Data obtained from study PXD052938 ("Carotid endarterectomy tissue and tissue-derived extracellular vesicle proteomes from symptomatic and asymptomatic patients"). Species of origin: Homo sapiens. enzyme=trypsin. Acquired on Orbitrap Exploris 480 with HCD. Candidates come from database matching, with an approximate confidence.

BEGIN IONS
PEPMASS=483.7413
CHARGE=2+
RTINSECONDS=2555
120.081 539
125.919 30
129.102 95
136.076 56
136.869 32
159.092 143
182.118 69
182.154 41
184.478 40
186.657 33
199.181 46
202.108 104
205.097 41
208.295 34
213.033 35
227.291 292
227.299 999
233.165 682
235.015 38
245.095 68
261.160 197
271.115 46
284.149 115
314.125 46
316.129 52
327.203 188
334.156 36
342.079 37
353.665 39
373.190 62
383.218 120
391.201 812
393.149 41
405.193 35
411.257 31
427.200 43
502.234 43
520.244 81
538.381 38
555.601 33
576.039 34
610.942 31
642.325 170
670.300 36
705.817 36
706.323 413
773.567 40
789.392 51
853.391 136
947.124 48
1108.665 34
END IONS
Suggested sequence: LFWEPM(ox)K - likely; or LFWEP(ox)MK - unlikely
Same sequence; the site is what is uncertain.
Marked peaks (best match): {"391.201": "y(3)+ +PM(ox)K", "520.244": "y(4)+ +E", "706.323": "y(5)+ +W", "353.665": "y(5)++", "853.391": "y(6)+ +F", "427.200": "y(6)++", "261.160": "b(2)+ +LF", "129.102": "y(1)-H2O+", "327.203": "y(3)-CH4SO+", "373.190": "y(3)-H2O+", "502.234": "y(4)-H2O+", "642.325": "y(5)-CH4SO+", "789.392": "y(6)-CH4SO+", "233.165": "a(2)+", "245.095": "internal PM(ox)", "316.129": "internal WE", "334.156": "internal FW", "120.081": "imm(F)", "159.092": "imm(W)"}